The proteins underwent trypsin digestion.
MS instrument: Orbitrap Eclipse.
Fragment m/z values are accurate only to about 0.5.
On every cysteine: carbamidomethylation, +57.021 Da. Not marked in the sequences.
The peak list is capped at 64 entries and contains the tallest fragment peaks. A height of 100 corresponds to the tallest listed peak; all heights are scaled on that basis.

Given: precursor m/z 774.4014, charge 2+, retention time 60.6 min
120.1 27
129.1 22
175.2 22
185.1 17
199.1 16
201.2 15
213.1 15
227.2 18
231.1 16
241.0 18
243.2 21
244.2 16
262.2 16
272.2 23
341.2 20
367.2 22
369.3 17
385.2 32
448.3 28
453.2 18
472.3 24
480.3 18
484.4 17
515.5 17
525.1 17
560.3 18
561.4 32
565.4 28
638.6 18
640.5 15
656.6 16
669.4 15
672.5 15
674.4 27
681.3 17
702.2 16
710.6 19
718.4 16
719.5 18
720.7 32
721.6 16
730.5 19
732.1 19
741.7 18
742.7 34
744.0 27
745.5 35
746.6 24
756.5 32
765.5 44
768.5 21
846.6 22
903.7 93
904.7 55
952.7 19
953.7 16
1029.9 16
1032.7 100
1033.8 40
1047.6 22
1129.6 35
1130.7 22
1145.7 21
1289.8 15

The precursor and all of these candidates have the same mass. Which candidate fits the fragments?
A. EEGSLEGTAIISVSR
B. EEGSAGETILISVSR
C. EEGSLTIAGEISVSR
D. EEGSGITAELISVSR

Answer: A

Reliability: very high
Annotated peaks:
175.2  y1
262.2  y2
448.3  y4
561.4  y5
674.4  y6
745.5  y7
846.6  y8
903.7  y9
1032.7  y10
1145.7  y11
1289.8  y13
385.2  b4-H2O
231.1  a2
765.5  precursor-H2O++
904.7  y9 13C
1033.8  y10 13C